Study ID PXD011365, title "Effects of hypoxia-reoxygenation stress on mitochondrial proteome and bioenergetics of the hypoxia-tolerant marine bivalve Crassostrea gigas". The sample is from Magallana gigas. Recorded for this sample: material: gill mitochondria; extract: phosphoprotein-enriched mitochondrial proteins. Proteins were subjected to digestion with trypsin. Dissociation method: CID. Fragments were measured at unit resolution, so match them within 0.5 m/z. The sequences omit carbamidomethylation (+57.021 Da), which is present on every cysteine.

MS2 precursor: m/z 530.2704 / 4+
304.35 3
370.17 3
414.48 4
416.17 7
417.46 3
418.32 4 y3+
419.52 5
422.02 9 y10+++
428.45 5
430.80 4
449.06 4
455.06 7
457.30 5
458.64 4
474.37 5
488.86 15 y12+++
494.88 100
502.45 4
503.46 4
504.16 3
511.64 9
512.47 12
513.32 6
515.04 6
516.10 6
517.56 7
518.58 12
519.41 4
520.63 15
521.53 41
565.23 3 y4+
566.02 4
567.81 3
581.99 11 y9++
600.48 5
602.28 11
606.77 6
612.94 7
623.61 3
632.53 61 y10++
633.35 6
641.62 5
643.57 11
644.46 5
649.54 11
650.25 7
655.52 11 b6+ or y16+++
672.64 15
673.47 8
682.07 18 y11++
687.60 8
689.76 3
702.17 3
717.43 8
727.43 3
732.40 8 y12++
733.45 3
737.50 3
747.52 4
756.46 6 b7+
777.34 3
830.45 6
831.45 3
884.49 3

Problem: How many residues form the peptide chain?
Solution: Length: 18 residues.

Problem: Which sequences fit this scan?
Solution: GPQKPFTVTEKPENFENR - 99%